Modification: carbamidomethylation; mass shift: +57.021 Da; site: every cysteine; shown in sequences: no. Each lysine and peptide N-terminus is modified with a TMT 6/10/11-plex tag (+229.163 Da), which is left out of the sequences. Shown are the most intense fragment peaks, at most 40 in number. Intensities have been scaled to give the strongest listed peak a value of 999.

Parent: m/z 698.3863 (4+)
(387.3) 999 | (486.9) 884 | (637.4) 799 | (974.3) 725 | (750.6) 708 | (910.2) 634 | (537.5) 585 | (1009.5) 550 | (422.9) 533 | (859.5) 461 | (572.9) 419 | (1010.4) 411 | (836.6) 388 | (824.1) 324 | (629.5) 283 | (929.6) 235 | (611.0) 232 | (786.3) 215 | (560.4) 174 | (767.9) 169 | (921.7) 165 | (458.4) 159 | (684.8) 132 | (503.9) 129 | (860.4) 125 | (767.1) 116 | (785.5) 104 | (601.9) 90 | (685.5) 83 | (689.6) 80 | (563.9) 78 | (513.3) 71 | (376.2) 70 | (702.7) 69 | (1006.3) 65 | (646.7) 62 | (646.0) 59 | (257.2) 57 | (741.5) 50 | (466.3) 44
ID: ADIWSFGITAIELATGAAPYHK
Reliability: 0.99
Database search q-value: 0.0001 | Neutral mass: 2789.516 Da
Labelled peaks: 387.3 (y4²⁺) | 486.9 (y7²⁺) | 974.3 (b17²⁺) | 750.6 (y12²⁺) | 910.2 (b15²⁺) | 537.5 (y8²⁺) | 1009.5 (b18²⁺) | 422.9 (y5²⁺) | 859.5 (b14²⁺) | 572.9 (y9²⁺) | 836.6 (y14²⁺) | 824.1 (b13²⁺) | 629.5 (y10²⁺) | 929.6 (b16-H2O²⁺) | 611.0 (b9²⁺) | 786.3 (y13²⁺) | 560.4 (b8²⁺) | 767.9 (b12²⁺) | 921.7 (y16²⁺) | 458.4 (y6²⁺) | 684.8 (y11-H2O²⁺) | 503.9 (b7²⁺) | 513.3 (y2) | 376.2 (y1) | 702.7 (b11²⁺) | 1006.3 (b7) | 257.2 (y2²⁺) | 741.5 (y12-H2O²⁺)

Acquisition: The material is from Mus musculus. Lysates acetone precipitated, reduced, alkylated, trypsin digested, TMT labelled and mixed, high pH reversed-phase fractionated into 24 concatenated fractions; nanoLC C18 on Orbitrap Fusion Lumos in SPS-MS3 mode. The protease here was trypsin. Fragment ions were generated by CID. The fragment scans are low resolution (about ±0.5 m/z).